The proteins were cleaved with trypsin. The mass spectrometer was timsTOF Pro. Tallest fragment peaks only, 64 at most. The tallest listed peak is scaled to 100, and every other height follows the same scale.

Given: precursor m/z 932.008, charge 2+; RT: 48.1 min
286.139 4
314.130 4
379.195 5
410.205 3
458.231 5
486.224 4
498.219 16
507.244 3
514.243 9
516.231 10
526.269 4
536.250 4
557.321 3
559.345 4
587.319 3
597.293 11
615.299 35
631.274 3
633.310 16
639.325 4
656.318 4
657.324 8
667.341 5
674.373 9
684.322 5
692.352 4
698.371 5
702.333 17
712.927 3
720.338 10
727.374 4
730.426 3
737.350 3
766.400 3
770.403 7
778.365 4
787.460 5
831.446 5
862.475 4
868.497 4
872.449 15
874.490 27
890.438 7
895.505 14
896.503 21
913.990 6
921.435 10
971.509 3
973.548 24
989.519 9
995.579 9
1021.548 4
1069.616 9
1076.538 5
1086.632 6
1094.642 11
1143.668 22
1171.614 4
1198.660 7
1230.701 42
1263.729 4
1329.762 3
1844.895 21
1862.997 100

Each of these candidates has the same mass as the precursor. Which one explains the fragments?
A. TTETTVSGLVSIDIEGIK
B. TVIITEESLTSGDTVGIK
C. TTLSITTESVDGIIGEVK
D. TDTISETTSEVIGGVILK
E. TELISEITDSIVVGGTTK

Final answer: A, TTETTVSGLVSIDIEGIK. The b and y ions that match come to 14 for A, 0 for B, 0 for C, 0 for D and 0 for E.

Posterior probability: 99%
Peak identities:
- 314.130: b3-H2O
- 516.231: b5-H2O
- 559.345: y5
- 615.299: b6-H2O
- 633.310: b6
- 674.373: y6
- 702.333: b7-H2O
- 720.338: b7
- 787.460: y7
- 872.449: b9-H2O
- 874.490: y8
- 890.438: b9
- 971.509: b10-H2O
- 973.548: y9
- 989.519: b10
- 1069.616: y10-NH3
- 1076.538: b11
- 1086.632: y10
- 1143.668: y11
- 1171.614: b12-H2O
- 1230.701: y12
- 1329.762: y13
- 1862.997: parent